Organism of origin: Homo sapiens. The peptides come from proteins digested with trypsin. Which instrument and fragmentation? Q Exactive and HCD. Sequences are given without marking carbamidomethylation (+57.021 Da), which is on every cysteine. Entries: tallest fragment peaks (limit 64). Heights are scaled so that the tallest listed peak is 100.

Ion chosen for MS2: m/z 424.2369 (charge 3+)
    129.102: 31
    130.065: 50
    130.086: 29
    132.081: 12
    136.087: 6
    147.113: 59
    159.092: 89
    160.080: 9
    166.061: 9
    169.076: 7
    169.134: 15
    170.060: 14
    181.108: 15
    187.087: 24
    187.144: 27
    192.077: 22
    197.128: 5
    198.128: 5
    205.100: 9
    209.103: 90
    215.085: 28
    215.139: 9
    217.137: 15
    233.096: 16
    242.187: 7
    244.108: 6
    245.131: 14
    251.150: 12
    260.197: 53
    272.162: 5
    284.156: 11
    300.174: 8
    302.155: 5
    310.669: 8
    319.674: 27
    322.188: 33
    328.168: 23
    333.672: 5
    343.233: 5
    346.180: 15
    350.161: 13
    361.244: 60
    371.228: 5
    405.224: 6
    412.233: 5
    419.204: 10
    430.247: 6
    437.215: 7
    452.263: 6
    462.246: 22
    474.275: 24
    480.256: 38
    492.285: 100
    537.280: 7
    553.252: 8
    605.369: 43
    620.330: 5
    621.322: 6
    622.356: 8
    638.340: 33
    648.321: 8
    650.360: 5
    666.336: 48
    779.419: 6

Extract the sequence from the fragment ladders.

The precursor, m/z 424.2369 with charge state 3+, has neutral mass 1269.689 Da.

y series, reading in from the C-terminus, initial value water plus a proton (19.018):
y1 147.113: +128.095 = K
y2 260.197: +113.084 = L/I
y3 361.244: +101.047 = T
y4 492.285: +131.041 = M
y5 605.369: +113.084 = L/I
Between the last y ion and the whole peptide (MH+): 665.33 = residues left unassigned

In the b series, reading runs from the N-terminus and begins at a proton (1.007):
b2 209.103: +208.096 = a gap that may be A + H (this step gives no order)
b3 322.188: +113.085 = L/I
b5 480.256: +158.068 = a gap that may be A + S, or G + T (this step gives no order)
b6 666.336: +186.080 = W
b7 779.419: +113.083 = L/I

So far the sequence reads [208.096 Da]L[158.068 Da]WLMTLK, with masses in place of the unread parts. L is written for L/I.

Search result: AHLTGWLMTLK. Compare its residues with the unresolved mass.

- AH: calculated 208.096, observed 208.096
- TG: calculated 158.069, observed 158.068
Total: 1269.690 Da calculated, 1269.689 Da from the precursor.

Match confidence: confident, 99%
Peak annotations: 492.285 y4; 209.103 b2; 159.092 immonium W; 361.244 y3; 147.113 y1; 260.197 y2; 666.336 b6; 605.369 y5; 480.256 b5; 322.188 b3; 638.340 a6; 129.102 y1-H2O; 130.086 y1-NH3; 215.085 internal MT-H2O; 187.144 internal LT-CO; 474.275 y4-H2O; 328.168 internal LMT-H2O; 462.246 b5-H2O; 233.096 internal MT; 217.137 internal LM-CO; 346.180 internal LMT; 181.108 a2; 245.131 internal LM; 251.150 internal HL; 215.139 internal LT; 205.100 internal MT-CO; 648.321 b6-H2O; 242.187 y2-H2O; 405.224 b4-H2O; 779.419 b7; 244.108 internal GW; 452.263 a5; 272.162 internal LTG; 343.233 y3-H2O; 197.128 internal LT-H2O; 333.672 b6^2